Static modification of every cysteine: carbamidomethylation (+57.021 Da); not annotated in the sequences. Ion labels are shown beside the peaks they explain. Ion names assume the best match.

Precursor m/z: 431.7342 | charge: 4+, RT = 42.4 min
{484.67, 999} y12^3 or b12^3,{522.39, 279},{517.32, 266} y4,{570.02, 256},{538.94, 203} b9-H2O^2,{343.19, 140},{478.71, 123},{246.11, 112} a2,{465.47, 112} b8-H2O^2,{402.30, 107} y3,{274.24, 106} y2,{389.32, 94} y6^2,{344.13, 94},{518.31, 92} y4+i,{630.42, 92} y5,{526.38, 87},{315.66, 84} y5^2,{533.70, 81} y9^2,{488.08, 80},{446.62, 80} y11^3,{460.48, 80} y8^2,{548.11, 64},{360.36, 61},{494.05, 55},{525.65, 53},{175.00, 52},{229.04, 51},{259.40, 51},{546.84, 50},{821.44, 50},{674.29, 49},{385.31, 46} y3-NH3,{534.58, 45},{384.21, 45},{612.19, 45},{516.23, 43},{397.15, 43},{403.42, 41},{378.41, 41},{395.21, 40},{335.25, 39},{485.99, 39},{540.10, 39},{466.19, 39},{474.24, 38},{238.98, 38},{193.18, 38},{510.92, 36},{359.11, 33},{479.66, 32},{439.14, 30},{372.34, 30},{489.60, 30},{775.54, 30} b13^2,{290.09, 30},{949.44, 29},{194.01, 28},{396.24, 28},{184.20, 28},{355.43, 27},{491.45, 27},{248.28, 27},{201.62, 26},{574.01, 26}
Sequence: CLNNRFAAFIDKVR [very strong, 99%]
Monoisotopic mass: 1722.8988 Da | Bonds covered: 9 of 13 | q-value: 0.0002 | Order not shown by the fragments: C1-N3, N4-R5

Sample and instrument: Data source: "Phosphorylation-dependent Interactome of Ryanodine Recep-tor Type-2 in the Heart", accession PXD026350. Sampled organism(s): Mus musculus. The digesting enzyme was trypsin. Spectra were acquired by CID fragmentation; the instrument was LTQ Orbitrap Discovery. MS2 resolution: low (0.5 m/z tolerance).